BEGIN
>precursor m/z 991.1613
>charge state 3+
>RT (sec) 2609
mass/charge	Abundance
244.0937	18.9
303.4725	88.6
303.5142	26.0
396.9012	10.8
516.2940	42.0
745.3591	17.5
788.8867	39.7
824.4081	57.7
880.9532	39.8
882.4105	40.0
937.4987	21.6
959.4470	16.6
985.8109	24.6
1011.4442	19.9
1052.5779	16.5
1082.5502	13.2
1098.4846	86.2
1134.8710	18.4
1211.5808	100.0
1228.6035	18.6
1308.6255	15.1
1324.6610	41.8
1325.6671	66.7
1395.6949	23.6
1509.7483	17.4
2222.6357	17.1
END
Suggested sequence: DQLTPVRIEGTDHNAIISEHNDLGNGR (90%)
Cleavages seen: 12 of 26; Protein match: F-actin-capping protein subunit alpha (cpa, Q9W2N0); Stretches of unproven order: D1-Q2, L3-E9, G10-D12, N21-D22, L23-R27
Assignments: 244.0937 -> b2; 516.2940 -> y5; 745.3591 -> y7; 788.8867 -> b14 2+; 824.4081 -> b15 2+; 880.9532 -> b16 2+; 882.4105 -> y8; 937.4987 -> b17 2+; 1011.4442 -> y9; 1052.5779 -> b9; 1098.4846 -> y10; 1211.5808 -> y11; 1228.6035 -> b22 2+; 1308.6255 -> b12-NH3; 1324.6610 -> y12; 1325.6671 -> b12; 1395.6949 -> y13; 1509.7483 -> y14

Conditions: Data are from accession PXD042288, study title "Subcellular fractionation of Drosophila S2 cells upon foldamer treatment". Source organism: Drosophila melanogaster. The study examines how synthetic foldamers that mimic double-stranded DNA affect the chromatin-bound proteome, with a focus on interference with the origin recognition complex. Drosophila cells were grown with 10 µM foldamer or without foldamer for 48 h, then separated into subcellular fractions for proteomic comparison. Experimental condition: material: cultured cells; medium: Schneider's Drosophila medium; time: 48 h. Digestion: trypsin. Peptides were fragmented with HCD and the spectra were recorded on Q Exactive HF.